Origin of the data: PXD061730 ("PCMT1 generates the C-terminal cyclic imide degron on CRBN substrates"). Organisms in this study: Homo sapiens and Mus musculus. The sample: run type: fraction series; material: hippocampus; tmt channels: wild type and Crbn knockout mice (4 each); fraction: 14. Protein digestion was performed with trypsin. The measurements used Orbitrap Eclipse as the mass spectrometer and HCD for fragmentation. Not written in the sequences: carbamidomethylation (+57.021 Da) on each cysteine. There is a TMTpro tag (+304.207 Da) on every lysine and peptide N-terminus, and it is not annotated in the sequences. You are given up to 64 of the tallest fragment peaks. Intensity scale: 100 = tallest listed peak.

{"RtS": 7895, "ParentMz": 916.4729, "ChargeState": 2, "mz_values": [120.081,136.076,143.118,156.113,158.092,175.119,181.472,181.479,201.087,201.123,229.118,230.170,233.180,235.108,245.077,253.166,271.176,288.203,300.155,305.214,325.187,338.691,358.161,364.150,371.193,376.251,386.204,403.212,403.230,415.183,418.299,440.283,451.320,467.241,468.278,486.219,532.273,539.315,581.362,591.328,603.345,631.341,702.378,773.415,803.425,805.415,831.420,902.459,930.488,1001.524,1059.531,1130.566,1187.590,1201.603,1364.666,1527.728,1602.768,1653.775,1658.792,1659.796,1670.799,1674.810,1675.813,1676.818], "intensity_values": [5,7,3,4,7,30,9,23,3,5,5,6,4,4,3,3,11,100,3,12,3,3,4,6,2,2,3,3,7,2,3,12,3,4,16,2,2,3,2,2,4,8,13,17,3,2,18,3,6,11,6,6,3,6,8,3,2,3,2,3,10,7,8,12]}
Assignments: 136.08 = Y immonium, 158.09 = y1-NH3, 175.12 = y1, 201.09 = internal-AE, 201.12 = internal-EV-CO, 229.12 = internal-EV, 235.11 = internal-YA, 245.08 = internal-ED, 271.18 = y2-NH3, 288.20 = y2, 300.16 = internal-AEV, 305.21 = whole tag, 358.16 = internal-EVE, 364.15 = internal-YAE, 371.19 = internal-EAGI, 386.20 = y3-NH3, 403.23 = y3, 415.18 = internal-GIED, 440.28 = a1, 468.28 = b1, 532.27 = y4, 603.35 = a2, 631.34 = b2, 702.38 = b3, 773.42 = y7, 803.43 = a4, 831.42 = b4, 902.46 = y8, 930.49 = b5, 1001.52 = y9, 1059.53 = b6, 1130.57 = b7, 1187.59 = b8, 1201.60 = y11, 1364.67 = y12
Top hit: YYAEVEAGIEDLR
Confidence: 99%
Modified residues: only the fixed ones
Elemental formula: C76[13C]7H127N17[15N]2O27
Calculated mass: 1830.9324 Da
Mass error: -0.6 ppm
Matched intensity: 72%
Bonds covered: 12 of 12
Organism: Mus musculus
Neutral mass: 1830.931 Da
Residues the ladder does not order: none